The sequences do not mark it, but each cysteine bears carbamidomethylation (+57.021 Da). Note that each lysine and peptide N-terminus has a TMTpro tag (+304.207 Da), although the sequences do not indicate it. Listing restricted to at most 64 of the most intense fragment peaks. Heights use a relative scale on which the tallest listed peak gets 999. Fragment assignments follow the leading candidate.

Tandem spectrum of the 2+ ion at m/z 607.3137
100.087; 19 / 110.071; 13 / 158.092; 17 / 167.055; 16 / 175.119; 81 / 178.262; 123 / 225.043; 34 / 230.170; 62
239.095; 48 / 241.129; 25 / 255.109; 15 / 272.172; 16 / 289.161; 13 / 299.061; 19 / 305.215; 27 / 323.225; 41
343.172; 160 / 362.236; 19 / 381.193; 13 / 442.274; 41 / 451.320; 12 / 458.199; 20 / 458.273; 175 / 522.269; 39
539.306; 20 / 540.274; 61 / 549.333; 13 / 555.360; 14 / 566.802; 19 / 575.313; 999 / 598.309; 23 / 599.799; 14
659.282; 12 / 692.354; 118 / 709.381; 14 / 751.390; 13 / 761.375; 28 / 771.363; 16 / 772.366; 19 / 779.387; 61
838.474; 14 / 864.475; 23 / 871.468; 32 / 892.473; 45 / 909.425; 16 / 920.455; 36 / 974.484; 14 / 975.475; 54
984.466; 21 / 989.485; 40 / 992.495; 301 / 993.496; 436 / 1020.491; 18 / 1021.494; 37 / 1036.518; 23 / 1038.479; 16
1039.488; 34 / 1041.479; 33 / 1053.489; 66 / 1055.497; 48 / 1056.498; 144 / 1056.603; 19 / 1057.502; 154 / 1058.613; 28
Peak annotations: y1 (175.119), y4 (522.269), b1 (362.236), b4 (692.354), b5 (779.387), b6 (892.473), y1-NH3 (158.092), y4-CH4SO (458.273), b5-H2O (761.375), b7-H2O (1021.494), a3 (549.333), a5 (751.390), a6 (864.475), parent-CH4SO++ (575.313), parent-H2O++ (598.309), cleaved tag (305.215)
What it could be:
  GTNDSLM(+15.99)R | 90%
Modifications: oxidation on M7
Chemical formula: C42[13C]7H85N13[15N]2O18S
Precursor error: +2.9 ppm
Bonds covered: 5 of 7
Precursor neutral mass: 1212.613 Da
Order not fixed by the main ion series: T2-D4

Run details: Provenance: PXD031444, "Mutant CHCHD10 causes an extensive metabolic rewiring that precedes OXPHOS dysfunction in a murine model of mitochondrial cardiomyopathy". Source organism: Mus musculus. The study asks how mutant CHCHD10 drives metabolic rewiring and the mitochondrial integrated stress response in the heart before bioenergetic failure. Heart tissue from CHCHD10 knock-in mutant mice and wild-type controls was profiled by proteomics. Sample details: material: heart. Proteins were subjected to digestion with trypsin. Fragmentation was carried out by HCD, with Orbitrap Fusion Lumos as the instrument.